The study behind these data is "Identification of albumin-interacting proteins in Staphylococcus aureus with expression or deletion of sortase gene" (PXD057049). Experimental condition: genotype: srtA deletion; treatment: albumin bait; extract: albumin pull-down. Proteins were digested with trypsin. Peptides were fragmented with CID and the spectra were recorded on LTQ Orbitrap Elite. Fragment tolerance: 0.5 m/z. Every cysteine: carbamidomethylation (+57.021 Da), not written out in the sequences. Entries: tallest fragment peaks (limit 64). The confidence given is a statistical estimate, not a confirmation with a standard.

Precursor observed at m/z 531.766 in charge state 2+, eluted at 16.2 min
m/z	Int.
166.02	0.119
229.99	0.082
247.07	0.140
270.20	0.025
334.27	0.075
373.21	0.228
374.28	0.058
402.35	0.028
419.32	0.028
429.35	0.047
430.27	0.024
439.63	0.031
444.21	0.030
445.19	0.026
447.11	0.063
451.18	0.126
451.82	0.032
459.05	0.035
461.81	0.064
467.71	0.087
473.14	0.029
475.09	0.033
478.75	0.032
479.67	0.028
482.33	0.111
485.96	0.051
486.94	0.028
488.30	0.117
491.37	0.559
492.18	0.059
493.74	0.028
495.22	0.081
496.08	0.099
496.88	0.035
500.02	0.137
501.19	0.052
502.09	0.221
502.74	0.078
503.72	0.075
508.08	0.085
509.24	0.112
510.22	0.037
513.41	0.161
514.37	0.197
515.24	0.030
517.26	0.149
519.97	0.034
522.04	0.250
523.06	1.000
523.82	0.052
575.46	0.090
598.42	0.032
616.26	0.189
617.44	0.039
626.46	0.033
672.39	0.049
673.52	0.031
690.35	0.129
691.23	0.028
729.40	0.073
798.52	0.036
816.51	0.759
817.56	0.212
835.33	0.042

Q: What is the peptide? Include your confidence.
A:
1) VM[+15.9949]SLQDPTR (prob. 99%)

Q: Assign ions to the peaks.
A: [(247.07, "b(2)"), (334.27, "b(3)"), (373.21, "y(3)"), (374.28, "y(3) iso1"), (429.35, "b(4)-H2O"), (447.11, "b(4)"), (482.33, "y(8)^2+"), (488.30, "y(4)"), (523.06, "precursor-H2O^2+"), (575.46, "b(5)"), (598.42, "y(5)-H2O"), (616.26, "y(5)"), (617.44, "y(5) iso1"), (672.39, "b(6)-H2O"), (690.35, "b(6)"), (691.23, "b(6) iso1"), (729.40, "y(6)"), (798.52, "y(7)-H2O"), (816.51, "y(7)"), (817.56, "y(7) iso1")]